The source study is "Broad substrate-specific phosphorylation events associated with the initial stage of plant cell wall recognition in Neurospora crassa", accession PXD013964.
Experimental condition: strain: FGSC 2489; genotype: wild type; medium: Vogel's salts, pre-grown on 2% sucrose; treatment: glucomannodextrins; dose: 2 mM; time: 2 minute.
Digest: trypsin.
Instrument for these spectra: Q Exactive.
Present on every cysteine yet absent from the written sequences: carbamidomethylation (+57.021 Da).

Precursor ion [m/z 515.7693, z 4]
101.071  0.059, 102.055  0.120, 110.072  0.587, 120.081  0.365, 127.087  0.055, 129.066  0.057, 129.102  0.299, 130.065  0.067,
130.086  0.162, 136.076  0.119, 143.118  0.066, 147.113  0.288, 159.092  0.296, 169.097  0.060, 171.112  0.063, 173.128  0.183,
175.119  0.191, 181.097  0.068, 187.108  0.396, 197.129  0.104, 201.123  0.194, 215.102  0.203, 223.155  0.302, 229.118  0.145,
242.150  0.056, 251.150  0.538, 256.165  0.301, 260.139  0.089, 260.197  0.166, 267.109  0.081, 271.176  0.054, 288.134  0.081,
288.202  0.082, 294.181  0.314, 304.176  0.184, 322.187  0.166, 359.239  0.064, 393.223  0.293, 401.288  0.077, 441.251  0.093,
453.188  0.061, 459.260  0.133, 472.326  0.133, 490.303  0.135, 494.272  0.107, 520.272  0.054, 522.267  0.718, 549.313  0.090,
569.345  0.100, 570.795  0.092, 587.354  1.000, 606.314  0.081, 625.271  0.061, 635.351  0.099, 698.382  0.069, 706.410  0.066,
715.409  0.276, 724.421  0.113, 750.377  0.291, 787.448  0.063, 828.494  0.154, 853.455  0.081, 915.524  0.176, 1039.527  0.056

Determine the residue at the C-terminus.
Lysine, i.e. K.

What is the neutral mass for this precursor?
2059.048 Da, calculated as (m/z − 1.00728) × 4.

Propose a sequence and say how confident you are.
  HLAAEIDVATWEHPPVFK, high

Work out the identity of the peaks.
y1 at 147.11, y2 at 294.18, y3++ at 197.13, y4 at 490.30, y5 at 587.35, y7 at 853.46, y8 at 1039.53, y8++ at 520.27, y9++ at 570.80, y10++ at 606.31, b2 at 251.15, b3 at 322.19, b4 at 393.22, b5 at 522.27, b6 at 635.35, b7 at 750.38, y1-H2O at 129.10, y1-NH3 at 130.09, b3-H2O at 304.18, a2 at 223.16, a5 at 494.27, internal VA-CO at 143.12, internal VA at 171.11, internal DV-CO at 187.11, internal ID-CO at 201.12, internal DV at 215.10, internal ID at 229.12, internal LAA at 256.17, internal TW-CO at 260.14, internal EH at 267.11, internal TW at 288.13, internal PPVF at 441.25, internal WEH at 453.19, imm(E) at 102.06, imm(H) at 110.07, imm(F) at 120.08, imm(W) at 159.09